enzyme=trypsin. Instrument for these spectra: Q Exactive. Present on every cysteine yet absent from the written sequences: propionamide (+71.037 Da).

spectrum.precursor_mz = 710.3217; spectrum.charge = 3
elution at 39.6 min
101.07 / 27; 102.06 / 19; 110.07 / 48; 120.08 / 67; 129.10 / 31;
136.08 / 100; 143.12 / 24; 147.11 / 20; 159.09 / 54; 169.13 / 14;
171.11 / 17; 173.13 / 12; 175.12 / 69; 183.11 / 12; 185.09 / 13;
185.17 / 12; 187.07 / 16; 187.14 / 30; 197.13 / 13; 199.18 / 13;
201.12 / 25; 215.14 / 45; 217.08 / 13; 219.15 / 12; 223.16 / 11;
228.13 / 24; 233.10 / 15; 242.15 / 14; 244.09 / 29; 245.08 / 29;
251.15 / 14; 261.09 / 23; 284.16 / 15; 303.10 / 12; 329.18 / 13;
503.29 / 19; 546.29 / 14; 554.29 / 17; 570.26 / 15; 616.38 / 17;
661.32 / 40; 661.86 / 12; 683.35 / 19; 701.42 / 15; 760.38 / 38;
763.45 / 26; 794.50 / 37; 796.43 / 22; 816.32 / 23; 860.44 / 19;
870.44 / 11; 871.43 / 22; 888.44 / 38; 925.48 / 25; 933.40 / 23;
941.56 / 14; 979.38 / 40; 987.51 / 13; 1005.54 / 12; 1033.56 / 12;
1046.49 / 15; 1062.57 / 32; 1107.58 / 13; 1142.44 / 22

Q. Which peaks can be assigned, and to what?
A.
- y1 +R, 175.12
- y4 +EIE, 546.29
- y5 +D, 661.32
- y6 +V, 760.38
- y7 +Q, 888.44
- y8 +V, 987.51
- b7, 816.32
- b8 +Y, 979.38
- b9 +Y, 1142.44
- y7-H2O, 870.44
- y7-NH3, 871.43
- imm. Q, 101.07
- imm. E, 102.06
- imm. H, 110.07
- imm. F, 120.08
- imm. Y, 136.08

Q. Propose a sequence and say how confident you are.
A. SFDHDVDYYVQVDEIER, 99%

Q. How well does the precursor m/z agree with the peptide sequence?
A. The calculated value is m/z 710.3201, and the resulting error is +2.2 ppm.

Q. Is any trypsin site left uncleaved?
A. No missed sites.

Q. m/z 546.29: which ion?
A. The peak at m/z 546.29 is the ion y4, which here means the last 4 residues (EIER), charge 1+.

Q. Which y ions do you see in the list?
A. y1, y4, y5, y6, y7 and y8.